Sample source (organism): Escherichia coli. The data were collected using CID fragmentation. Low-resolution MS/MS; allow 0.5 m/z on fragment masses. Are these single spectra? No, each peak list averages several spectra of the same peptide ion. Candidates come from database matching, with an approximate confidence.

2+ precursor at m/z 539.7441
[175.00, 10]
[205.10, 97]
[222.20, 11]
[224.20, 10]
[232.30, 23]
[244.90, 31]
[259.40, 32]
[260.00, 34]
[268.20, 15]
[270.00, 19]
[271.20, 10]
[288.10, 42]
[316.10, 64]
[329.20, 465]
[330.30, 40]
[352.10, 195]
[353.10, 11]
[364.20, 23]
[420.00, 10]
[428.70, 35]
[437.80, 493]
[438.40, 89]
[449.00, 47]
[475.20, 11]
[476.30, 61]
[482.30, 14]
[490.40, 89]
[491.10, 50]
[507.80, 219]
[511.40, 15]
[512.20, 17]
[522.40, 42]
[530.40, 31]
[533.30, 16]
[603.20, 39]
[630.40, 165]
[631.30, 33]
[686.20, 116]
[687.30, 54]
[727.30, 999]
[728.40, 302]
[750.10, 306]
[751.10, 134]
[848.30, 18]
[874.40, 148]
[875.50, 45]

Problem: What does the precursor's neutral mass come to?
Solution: Mass (neutral) 1077.474 Da, computed as (m/z − 1.00728) × 2.

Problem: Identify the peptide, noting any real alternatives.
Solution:
1) GM[Oxidation]M[Oxidation]PPGFPGR 0.99

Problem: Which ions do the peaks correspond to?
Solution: 205.10 = b2 | 232.30 = y2 | 329.20 = y3 | 352.10 = b3 | 353.10 = b3 M+1 | 364.20 = y7 2+ | 437.80 = y8 2+ | 449.00 = b4 | 476.30 = y4 | 603.20 = b6 | 630.40 = y6 | 631.30 = y6 M+1 | 727.30 = y7 | 728.40 = y7 M+1 | 750.10 = b7 | 751.10 = b7 M+1 | 874.40 = y8 | 875.50 = y8 M+1

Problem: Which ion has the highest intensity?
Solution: At m/z 727.30: y7, corresponding to the last 7 residues (PPGFPGR), charge 1+.

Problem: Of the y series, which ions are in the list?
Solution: y2, y3, y4, y6, y7 and y8.

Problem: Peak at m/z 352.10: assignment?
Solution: The peak at m/z 352.10 belongs to b3, i.e. the first 3 residues (GMM), charge 1+.

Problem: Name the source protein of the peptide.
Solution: Signal recognition particle protein (ffh, P0AGD7), residues 444 to 453.